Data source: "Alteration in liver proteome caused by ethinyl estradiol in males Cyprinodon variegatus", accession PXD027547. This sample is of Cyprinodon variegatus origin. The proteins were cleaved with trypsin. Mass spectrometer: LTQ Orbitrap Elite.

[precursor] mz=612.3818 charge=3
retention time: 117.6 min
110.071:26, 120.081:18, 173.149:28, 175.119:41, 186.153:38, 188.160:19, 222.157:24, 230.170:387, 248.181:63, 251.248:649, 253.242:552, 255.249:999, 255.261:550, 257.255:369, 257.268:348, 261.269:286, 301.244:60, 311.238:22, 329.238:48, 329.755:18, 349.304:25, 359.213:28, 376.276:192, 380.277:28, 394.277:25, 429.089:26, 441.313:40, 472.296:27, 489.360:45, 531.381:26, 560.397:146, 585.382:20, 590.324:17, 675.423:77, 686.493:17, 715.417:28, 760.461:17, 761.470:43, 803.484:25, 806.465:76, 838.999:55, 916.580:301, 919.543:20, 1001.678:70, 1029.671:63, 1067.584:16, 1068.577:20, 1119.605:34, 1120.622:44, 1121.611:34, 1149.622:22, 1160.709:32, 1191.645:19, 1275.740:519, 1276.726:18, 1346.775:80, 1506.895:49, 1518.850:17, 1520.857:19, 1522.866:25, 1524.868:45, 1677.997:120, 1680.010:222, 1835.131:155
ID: [TMT6plex]-VK[TMT6plex]TELMDAIK[TMT6plex] (99%)
Modifications: a TMT 6/10/11-plex tag on the N-terminus, a TMT 6/10/11-plex tag on K2 and a TMT 6/10/11-plex tag on K10
Chemical formula: C74[13C]12H150N15[15N]3O22S
Calculated monoisotopic mass: 1834.1206 Da
Bonds covered: 9 of 9
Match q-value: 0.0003
Organism: Cyprinodon variegatus
Measured neutral mass: 1834.124 Da
Order taken from the database: none
Labelled peaks:
  230.170 tag ion
  301.244 a1
  329.238 b1
  376.276 y1
  394.277 b3++
  489.360 y2
  560.397 y3
  675.423 y4
  686.493 b2
  806.465 y5
  916.580 b4
  919.543 y6
  1001.678 a5
  1029.671 b5
  1160.709 b6
  1275.740 b7
  1346.775 b8
  1506.895 y9
  1835.131 precursor